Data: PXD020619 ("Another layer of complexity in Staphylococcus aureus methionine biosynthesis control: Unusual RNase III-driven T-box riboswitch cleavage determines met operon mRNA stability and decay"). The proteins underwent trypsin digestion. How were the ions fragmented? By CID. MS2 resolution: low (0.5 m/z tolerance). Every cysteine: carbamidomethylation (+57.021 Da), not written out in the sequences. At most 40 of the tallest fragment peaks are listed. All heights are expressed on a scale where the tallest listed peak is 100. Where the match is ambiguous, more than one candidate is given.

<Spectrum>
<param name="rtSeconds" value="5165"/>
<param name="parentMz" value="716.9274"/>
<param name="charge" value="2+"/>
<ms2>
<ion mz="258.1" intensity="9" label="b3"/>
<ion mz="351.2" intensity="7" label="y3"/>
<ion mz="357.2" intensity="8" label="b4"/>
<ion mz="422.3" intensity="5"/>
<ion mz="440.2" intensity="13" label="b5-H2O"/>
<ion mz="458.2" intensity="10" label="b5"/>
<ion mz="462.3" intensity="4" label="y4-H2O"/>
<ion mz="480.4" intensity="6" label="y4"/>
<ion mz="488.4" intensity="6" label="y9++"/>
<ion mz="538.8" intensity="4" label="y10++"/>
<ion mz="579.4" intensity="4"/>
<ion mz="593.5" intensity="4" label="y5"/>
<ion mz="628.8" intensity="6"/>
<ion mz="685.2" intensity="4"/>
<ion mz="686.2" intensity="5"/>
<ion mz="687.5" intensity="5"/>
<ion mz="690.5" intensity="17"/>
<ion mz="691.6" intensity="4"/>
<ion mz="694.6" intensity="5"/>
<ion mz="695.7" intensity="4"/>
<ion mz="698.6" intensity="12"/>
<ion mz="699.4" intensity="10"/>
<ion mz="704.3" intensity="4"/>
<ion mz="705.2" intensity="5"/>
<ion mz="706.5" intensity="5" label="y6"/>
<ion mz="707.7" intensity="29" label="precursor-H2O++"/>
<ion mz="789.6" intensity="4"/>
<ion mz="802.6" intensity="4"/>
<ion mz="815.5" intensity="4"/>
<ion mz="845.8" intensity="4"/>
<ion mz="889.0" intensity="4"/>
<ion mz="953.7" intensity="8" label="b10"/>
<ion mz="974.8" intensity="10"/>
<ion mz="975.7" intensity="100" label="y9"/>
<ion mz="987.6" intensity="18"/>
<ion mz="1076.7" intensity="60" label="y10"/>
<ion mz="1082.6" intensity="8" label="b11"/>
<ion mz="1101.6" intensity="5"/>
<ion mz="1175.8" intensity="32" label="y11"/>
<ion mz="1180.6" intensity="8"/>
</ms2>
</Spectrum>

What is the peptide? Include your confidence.
TGVVTPTAILEPVK(+8.01) (0.99)

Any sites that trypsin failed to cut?
Zero.

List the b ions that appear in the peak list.
b3, b4, b5, b10 and b11.

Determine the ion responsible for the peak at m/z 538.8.
The signal at m/z 538.8 corresponds to y10++, namely the last 10 residues (TPTAILEPVK), charge 2+.

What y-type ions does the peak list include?
y3, y4, y5, y6, y9, y10 and y11.